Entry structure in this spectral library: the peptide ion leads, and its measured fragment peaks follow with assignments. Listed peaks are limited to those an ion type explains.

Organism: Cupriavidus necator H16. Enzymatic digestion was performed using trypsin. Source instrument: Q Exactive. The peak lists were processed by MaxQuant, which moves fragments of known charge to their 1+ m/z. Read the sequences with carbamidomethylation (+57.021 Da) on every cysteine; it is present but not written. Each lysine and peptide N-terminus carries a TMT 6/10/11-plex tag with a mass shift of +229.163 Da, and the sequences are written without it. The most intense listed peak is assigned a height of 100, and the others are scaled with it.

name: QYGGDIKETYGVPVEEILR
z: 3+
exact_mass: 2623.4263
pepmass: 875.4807
m/e	Intensity	assignment
136.076	4	imm Y
158.093	3	y1-NH3
175.120	10	y1
230.171	22	whole tag
288.205	2	y2
330.235	3	a1
358.230	6	b1
401.289	3	y3
455.216	3	internal PVEE
530.332	2	y4
659.377	2	y5
750.362	7	b5
855.494	9	y7
1011.585	4	y9
1174.645	3	y10
1220.707	4	b7
1275.687	2	y11
1349.750	5	b8
1450.796	4	b9
1613.868	3	b10
1670.886	13	b11
1741.953	4	a12
1761.993	2	y13
1769.953	12	b12
1875.082	12	y14
2104.150	4	y17
2224.165	4	b16
2267.211	5	y18
2624.439	100	parent
Confidence: confident, 99%

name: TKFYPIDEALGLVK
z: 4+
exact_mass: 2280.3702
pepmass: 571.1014
m/e	Intensity	assignment
102.056	6	imm E
120.082	16	imm F
136.076	4	imm Y
143.119	7	internal LG-CO
171.114	3	internal LG
183.150	4	internal PI-CO
211.146	2	internal PI
230.171	15	whole tag
245.078	5	internal DE
316.116	1	internal DEA
326.173	6	internal PID
344.744	2	b2²⁺
376.278	51	y1
455.215	2	internal PIDE
457.336	2	y2-H2O
475.346	46	y2
588.430	10	y3
645.452	34	y4
758.536	3	y5
807.554	4	a3
835.548	20	b3
970.616	16	a4
998.612	78	b4
1095.666	11	b5
1180.753	7	a6
1208.750	24	b6
1323.776	100	b7
1424.823	9	a8
1452.819	78	b8
1495.862	5	a9
1505.843	3	b9-H2O
1523.855	46	b9
1636.936	3	b10
1693.963	8	b11
Confidence: confident, 99%